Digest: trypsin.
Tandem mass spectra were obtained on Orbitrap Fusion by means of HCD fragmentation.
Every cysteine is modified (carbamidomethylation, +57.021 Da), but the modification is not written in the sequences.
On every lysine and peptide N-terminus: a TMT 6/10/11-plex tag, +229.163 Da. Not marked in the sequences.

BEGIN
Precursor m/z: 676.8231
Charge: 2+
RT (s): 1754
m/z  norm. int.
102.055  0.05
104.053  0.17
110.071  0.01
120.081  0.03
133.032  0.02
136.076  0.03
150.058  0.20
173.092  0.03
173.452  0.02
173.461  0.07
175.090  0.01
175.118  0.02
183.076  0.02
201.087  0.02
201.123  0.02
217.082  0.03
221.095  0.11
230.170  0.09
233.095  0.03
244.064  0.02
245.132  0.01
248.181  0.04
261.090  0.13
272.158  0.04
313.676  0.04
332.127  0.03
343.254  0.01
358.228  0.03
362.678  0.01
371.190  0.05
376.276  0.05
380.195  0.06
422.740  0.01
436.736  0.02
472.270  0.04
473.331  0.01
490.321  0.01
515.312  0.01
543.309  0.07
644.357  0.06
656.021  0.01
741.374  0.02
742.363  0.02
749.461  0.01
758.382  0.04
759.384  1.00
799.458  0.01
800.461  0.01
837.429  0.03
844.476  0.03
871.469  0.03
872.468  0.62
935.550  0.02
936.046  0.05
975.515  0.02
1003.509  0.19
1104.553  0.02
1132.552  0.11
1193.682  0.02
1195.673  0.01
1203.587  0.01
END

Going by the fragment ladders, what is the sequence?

The precursor at m/z 676.8231, charge 2+, has a neutral mass of 1351.632 Da.

b series from the N-terminal end, starting value H+ (1.007):
b1 358.228: +357.221 = Q with the terminal +229.16
b2 472.270: +114.042 = N
b3 543.309: +71.039 = A
b4 644.357: +101.048 = T
b5 759.384: +115.027 = D
b6 872.468: +113.084 = L/I
b7 1003.509: +131.041 = M
b8 1132.552: +129.043 = E
b9 1203.587: +71.035 = A
From the final b ion to the whole peptide (MH+ minus water): 131.04 = M

This spectrum was matched to QNATDIMEAM, which has a computed mass of 1351.631 Da. The mass differences alone cannot distinguish L from I.

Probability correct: 0.99
Interpreted peaks: imm(E) at 102.055 | imm(M) at 104.053 | y1 at 150.058 | AT internal at 173.092 | EA-H2O internal at 183.076 | EA internal at 201.087 | TD internal at 217.082 | y2 at 221.095 | cleaved tag at 230.170 | ME-CO internal at 233.095 | IM internal at 245.132 | ME internal at 261.090 | y3-H2O at 332.127 | b1 at 358.228 | b2 at 472.270 | a3 at 515.312 | b3 at 543.309 | b4 at 644.357 | b5-H2O at 741.374 | b5-NH3 at 742.363 | b5 at 759.384 | a6 at 844.476 | b6 at 872.468 | a7 at 975.515 | b7 at 1003.509 | a8 at 1104.553 | b8 at 1132.552 | b9 at 1203.587